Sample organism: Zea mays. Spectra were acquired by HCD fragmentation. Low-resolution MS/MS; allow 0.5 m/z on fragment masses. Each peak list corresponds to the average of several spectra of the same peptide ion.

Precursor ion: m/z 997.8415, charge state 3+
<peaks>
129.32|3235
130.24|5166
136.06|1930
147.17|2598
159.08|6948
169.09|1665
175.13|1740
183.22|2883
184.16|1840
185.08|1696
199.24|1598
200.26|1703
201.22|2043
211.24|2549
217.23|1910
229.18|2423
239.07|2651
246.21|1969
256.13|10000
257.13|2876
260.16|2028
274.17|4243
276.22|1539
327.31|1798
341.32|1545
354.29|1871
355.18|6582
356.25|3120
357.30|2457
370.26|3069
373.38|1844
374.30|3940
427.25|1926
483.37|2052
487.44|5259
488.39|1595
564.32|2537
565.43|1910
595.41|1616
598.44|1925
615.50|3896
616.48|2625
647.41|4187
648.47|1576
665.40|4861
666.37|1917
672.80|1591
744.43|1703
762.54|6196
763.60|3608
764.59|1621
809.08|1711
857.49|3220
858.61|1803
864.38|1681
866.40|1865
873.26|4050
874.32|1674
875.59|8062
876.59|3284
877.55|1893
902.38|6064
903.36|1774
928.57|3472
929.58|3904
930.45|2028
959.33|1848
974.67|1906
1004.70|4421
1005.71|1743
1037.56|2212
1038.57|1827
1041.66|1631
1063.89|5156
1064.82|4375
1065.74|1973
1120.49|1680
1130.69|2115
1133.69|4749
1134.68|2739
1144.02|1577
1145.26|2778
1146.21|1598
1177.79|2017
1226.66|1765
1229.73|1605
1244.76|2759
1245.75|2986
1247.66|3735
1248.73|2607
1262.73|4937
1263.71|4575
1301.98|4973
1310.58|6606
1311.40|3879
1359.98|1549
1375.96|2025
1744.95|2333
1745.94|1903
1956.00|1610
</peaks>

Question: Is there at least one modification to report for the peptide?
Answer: No.

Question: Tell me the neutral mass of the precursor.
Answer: That works out to 2990.503 Da: (m/z − 1.00728) × 3.

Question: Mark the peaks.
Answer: 147.17 y1, 159.08 imm W, 246.21 a2, 256.13 b2-H2O, 260.16 y2, 274.17 b2, 374.30 y3, 487.44 y4, 488.39 y4 13C, 598.44 y5-NH3, 615.50 y5, 672.80 b12^2, 762.54 y6, 763.60 y6 13C, 809.08 b15^2, 873.26 y15^2, 875.59 y7, 876.59 y7 13C, 929.58 y16^2, 1004.70 y8, 1005.71 y8 13C, 1037.56 b9, 1038.57 b9 13C, 1133.69 y9, 1134.68 y9 13C, 1229.73 b11-H2O, 1245.75 y10-NH3, 1247.66 b11, 1248.73 b11 13C, 1262.73 y10, 1263.71 y10 13C, 1310.58 y23^2, 1359.98 y24^2, 1744.95 y15, 1745.94 y15 13C

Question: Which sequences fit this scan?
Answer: WSVPAEEHTPLPSANLEEELFQLNIK [very strong, 99%]

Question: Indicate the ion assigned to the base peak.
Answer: m/z 256.13 = b2-H2O; the first 2 residues (WS), charge 1+ after loss of water.

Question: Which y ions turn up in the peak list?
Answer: y1, y2, y3, y4, y5, y6, y7, y8, y9, y10, y15, y16, y23 and y24.